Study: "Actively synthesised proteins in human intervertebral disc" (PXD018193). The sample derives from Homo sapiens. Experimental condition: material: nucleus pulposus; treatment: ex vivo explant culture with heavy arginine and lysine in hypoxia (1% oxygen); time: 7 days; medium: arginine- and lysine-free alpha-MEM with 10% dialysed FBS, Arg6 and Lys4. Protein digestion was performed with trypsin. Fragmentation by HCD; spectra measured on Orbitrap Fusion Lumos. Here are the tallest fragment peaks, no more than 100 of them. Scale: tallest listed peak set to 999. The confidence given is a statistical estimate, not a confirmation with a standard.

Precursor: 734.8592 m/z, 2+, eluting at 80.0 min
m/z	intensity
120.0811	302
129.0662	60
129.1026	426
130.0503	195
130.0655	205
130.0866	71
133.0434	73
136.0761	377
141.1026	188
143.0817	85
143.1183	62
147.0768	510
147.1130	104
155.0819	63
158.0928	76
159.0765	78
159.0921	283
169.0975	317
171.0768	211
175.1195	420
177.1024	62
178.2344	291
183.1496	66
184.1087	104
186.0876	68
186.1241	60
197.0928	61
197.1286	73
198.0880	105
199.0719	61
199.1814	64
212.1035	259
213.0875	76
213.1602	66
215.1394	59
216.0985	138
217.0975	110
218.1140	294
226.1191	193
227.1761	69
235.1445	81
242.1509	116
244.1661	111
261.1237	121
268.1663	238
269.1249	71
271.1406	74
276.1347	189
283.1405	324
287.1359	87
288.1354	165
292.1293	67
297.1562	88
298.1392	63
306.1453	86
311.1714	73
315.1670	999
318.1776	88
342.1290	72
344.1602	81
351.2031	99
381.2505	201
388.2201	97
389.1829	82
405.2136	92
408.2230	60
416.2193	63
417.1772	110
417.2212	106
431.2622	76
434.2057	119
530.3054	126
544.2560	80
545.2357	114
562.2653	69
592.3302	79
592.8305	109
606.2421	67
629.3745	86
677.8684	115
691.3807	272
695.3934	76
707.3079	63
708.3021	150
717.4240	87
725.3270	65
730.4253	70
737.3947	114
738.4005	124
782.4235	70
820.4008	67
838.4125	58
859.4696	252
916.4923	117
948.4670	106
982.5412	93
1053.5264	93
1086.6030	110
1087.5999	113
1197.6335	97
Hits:
* QSAFQYLQSTPAQ 99%
Elemental formula: C65H97N17O22
Mass error: +3.0 ppm
Share of listed intensity explained: 34%
Bonds covered: 10 of 12
Protein: Cartilage intermediate layer protein 1 (CILP, O75339)
Position in protein: 1127-1139
Species: Homo sapiens
Observed mass: 1467.704 Da
Order not shown by the fragments: Q1-S2, Q8-S9
Matched peaks: 120.0811: imm(F), 129.0662: y_1-H2O, 130.0503: y_1-NH3, 136.0761: imm(Y), 147.0768: y_1, 198.0880: b_2-H2O, 199.0719: b_2-NH3, 216.0985: b_2, 218.1140: y_2, 269.1249: b_3-H2O, 287.1359: b_3, 288.1354: internal SAF-H2O, 297.1562: y_3-H2O, 298.1392: y_3-NH3, 306.1453: internal SAF, 315.1670: y_3, 405.2136: internal QYL, 416.2193: y_4, 417.1772: b_4-NH3, 434.2057: b_4, 544.2560: b_5-H2O, 545.2357: b_5-NH3, 562.2653: b_5, 708.3021: b_6-NH3, 725.3270: b_6, 820.4008: b_7-H2O, 838.4125: b_7, 948.4670: b_8-H2O